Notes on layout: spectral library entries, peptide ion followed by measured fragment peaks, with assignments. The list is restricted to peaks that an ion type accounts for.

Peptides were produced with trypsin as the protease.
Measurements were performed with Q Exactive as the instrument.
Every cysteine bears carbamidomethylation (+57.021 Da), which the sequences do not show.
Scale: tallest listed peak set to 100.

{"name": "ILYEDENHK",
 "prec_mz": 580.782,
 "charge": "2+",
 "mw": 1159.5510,
 "peak_list": [[199.1799, 100, "a2"], [136.0753, 72, "immonium Y"], [110.0712, 50, "immonium H"], [934.3923, 46, "y7"], [227.1749, 25, "b2"], [284.1703, 24, "y2"], [129.1018, 23, "y1-H2O"], [266.1605, 16, "y2-H2O"], [771.3202, 16, "y6"], [642.2819, 15, "y5"], [398.2147, 11, "y3"], [625.2483, 9, "y5-NH3"], [147.1127, 8, "y1"], [245.0760, 6, "internal ED"], [252.1081, 5, "internal NH"], [408.1413, 5, "internal YED"], [102.0552, 4, "immonium E"], [130.0862, 4, "y1-NH3"]]}
How sure: confident, 99%

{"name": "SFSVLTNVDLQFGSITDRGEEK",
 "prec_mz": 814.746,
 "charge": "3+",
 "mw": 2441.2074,
 "peak_list": [[1091.5349, 100, "y10"], [207.1136, 97, "a2"], [1908.9305, 82, "y17"], [304.1293, 73, "b3-H2O"], [1238.5989, 71, "y11"], [216.0980, 46, "internal TN"], [2022.0127, 37, "y18"], [235.1087, 36, "b2"], [1366.6565, 33, "y12"], [1349.6387, 31, "y12-NH3"], [215.1398, 29, "internal LT"], [1594.7529, 19, "y14"], [322.1407, 18, "b3"], [834.4003, 17, "y7"], [201.1237, 14, "internal SI"], [1034.5208, 14, "y9"], [403.2003, 13, "b4-H2O"], [242.1507, 13, "internal LQ"], [258.1456, 12, "y2-H2O"], [1011.5209, 12, "y18++"], [904.4477, 12, "y16++"], [187.1446, 9, "internal LT-CO"], [187.1085, 8, "internal SV"], [197.1296, 7, "internal LT-H2O"], [214.1194, 7, "internal NV"], [329.1483, 6, "internal NVD"], [229.1191, 6, "internal DL"], [169.0968, 4, "internal SV-H2O"]]}
How sure: confident, 99%

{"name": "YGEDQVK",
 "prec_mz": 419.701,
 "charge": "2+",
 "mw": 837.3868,
 "peak_list": [[136.0758, 100, "immonium Y"], [675.3314, 30, "y6"], [244.0931, 9, "internal DQ"], [430.1572, 8, "internal GEDQ"], [489.2681, 7, "y4"], [246.1816, 6, "y2"], [84.0813, 6, "immonium K-NH3"], [129.1024, 6, "y1-H2O"], [147.1131, 5, "y1"], [618.3112, 5, "y5"], [130.0863, 4, "y1-NH3"], [193.0974, 4, "a2"], [302.0987, 4, "internal GED"], [221.0927, 4, "b2"], [72.0816, 4, "immonium V"], [187.0715, 3, "internal GE"], [357.2123, 3, "y3-NH3"], [373.1361, 3, "internal EDQ"], [355.1251, 3, "internal EDQ-H2O"], [101.0716, 3, "immonium Q"], [374.2405, 2, "y3"], [600.3013, 2, "y5-H2O"], [84.0450, 2, "immonium E-H2O"], [356.2305, 2, "y3-H2O"], [102.0556, 2, "immonium E"]]}
How sure: confident, 99%

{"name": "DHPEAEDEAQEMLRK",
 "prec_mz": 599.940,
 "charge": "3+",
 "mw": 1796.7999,
 "peak_list": [[253.0922, 100, "b2"], [676.3789, 48, "y5"], [227.1018, 37, "internal PE"], [804.4344, 35, "y6"], [110.0714, 34, "immonium H"], [199.1069, 32, "internal PE-CO"], [225.0974, 32, "a2"], [102.0552, 32, "immonium E"], [542.2085, 29, "internal PEAED"], [923.3337, 27, "b8"], [794.2881, 27, "b7"], [547.3369, 22, "y4"], [298.1389, 20, "internal PEA"], [1545.7117, 18, "y13"], [875.4730, 17, "y7"], [787.4122, 17, "y6-NH3"], [101.0700, 16, "immonium Q"], [550.2248, 16, "b5"], [1319.6211, 15, "y11"], [427.1835, 15, "internal PEAE"], [245.0753, 12, "internal ED"], [1119.5277, 12, "y9"], [235.0821, 12, "b2-H2O"], [1004.5114, 11, "y8"], [129.1020, 11, "y1-H2O"], [416.2986, 10, "y3"], [479.1870, 10, "b4"], [394.2098, 9, "y6-NH3++"], [679.2738, 9, "b6"], [303.2123, 7, "y2"], [316.1123, 7, "internal AED"], [658.3605, 7, "y5-H2O"], [147.1122, 7, "y1"], [173.0912, 6, "internal EA-CO"], [1248.5817, 6, "y10"], [986.4958, 6, "y8-H2O"], [905.3206, 6, "b8-H2O"], [130.0857, 5, "y1-NH3"], [183.0757, 5, "internal EA-H2O"], [1448.6682, 5, "y12"], [393.7188, 5, "y6-H2O++"], [671.2477, 5, "internal PEAEDE"], [660.3157, 5, "y11++"], [994.3588, 5, "b9"], [104.0529, 4, "immonium M"], [286.1860, 4, "y2-NH3"], [227.0658, 4, "internal ED-H2O"], [776.2776, 3, "b7-H2O"], [258.1073, 3, "internal QE"], [661.2487, 3, "b6-H2O"], [201.0864, 3, "internal EA"], [858.4420, 3, "y7-NH3"], [217.0818, 2, "internal ED-CO"], [200.1024, 2, "internal AQ"], [235.1166, 2, "internal HP"]]}
How sure: confident, 99%